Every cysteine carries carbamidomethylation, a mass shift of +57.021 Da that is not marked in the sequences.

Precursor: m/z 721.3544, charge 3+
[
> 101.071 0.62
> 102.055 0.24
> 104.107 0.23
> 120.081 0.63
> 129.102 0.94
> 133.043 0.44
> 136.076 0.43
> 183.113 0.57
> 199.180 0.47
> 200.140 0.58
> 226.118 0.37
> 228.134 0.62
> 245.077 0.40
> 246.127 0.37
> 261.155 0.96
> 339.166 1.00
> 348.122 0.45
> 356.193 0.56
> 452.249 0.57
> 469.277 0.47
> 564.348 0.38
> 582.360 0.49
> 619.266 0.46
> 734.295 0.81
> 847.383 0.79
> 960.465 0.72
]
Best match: QVQLLAEM[+15.9949]CILIDENDNK, probability 99%
PTMs: oxidation on M8
Monoisotopic mass: 2161.0395 Da
Precursor error: +0.9 ppm
Explained intensity: 79%
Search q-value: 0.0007
Species: Rattus norvegicus
Measured neutral mass: 2161.041 Da
Fragment assignments:
a1+: 101.071
Imm-E: 102.055
y1-H2O+: 129.102
Imm-C(cam): 133.043
a2+: 200.140
b2+: 228.134
internal DE: 245.077
y2+: 261.155
b3-NH3+: 339.166
internal AEM[+15.9949]: 348.122
b3+: 356.193
b4-NH3+: 452.249
b4+: 469.277
b5-H2O+: 564.348
b5+: 582.360
y5+: 619.266
y6+: 734.295
y7+: 847.383
y8+: 960.465

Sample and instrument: The sample originates from Rattus norvegicus. Experimental condition: method: nanoLC-MS/MS, data-dependent acquisition, label-free. Protein cleavage by trypsin.